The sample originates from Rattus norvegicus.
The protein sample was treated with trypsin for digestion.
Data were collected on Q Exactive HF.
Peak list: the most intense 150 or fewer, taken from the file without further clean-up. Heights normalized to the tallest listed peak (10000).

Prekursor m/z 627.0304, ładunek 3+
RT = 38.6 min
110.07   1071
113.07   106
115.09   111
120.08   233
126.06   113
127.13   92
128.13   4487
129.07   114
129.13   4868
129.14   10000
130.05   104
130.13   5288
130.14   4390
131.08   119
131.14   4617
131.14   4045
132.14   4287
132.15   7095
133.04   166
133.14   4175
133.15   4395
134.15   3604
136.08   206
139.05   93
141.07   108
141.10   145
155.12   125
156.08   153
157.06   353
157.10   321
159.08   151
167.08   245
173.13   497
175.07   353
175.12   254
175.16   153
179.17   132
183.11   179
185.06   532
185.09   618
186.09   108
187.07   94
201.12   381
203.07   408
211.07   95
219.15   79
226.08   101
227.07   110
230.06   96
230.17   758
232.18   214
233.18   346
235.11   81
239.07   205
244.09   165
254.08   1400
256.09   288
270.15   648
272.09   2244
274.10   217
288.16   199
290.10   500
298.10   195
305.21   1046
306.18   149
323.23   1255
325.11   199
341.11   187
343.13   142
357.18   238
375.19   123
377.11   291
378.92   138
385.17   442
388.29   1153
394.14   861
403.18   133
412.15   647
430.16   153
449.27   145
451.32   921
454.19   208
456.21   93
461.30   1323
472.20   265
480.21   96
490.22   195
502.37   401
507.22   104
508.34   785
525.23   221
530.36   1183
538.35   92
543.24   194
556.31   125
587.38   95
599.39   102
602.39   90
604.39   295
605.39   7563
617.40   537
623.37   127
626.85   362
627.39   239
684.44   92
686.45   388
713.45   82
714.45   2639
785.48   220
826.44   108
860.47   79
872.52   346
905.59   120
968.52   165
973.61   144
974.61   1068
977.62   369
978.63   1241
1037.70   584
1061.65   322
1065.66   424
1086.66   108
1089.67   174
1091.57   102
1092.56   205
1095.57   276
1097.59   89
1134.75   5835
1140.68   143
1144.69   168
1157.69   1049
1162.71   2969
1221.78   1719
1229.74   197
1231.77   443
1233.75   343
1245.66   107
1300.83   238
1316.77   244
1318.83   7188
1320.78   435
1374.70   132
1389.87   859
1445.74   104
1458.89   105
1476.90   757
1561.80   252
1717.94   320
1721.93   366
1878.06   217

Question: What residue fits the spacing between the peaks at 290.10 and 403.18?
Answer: The match is leucine or isoleucine (L/I): gap 113.08, residue mass 113.08.

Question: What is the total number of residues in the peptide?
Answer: Its length is 13 residues.

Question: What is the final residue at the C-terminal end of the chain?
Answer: K, lysine.

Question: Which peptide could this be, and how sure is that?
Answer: DSSLSAPSPK[+304.2071]PGK[+304.2071] 99%

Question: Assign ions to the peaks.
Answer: 127.13: reporter ion | 128.13: reporter ion | 129.13: reporter ion | 129.14: reporter ion | 130.13: reporter ion | 130.14: reporter ion | 131.08: SA-CO internal | 131.14: reporter ion | 131.14: reporter ion | 132.14: reporter ion | 132.15: reporter ion | 133.14: reporter ion | 133.15: reporter ion | 134.15: reporter ion | 141.07: SA-H2O internal | 157.10: PS-CO internal | 159.08: SA internal | 167.08: PS-H2O internal | 173.13: SL-CO internal | 175.07: a2 | 183.11: SL-H2O internal | 185.06: b2-H2O | 185.09: PS internal | 201.12: SL internal | 203.07: b2 | 270.15: SSL-H2O internal | 272.09: b3-H2O | 288.16: SSL internal | 290.10: b3 | 305.21: tag ion | 375.19: a4 | 385.17: b4-H2O | 403.18: b4 | 451.32: y1 | 472.20: b5-H2O | 490.22: b5 | 502.37: PK[+304.2071]-CO internal | 508.34: y2 | 530.36: PK[+304.2071] internal | 543.24: b6-H2O | 587.38: y3-H2O | 599.39: SPK[+304.2071]-H2O internal | 602.39: y6-H2O^2+ | 605.39: y3 | 617.40: SPK[+304.2071] internal | 684.44: PK[+304.2071]PG internal | 714.45: PSPK[+304.2071] internal | 1037.70: y4 | 1134.75: y5 | 1221.78: y6 | 1300.83: y7-H2O | 1318.83: y7 | 1389.87: y8 | 1458.89: y9-H2O | 1476.90: y9

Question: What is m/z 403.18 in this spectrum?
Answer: The peak at m/z 403.18 belongs to b4, i.e. the first 4 residues (DSSL), charge 1+.

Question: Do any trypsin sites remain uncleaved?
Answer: Count: 0.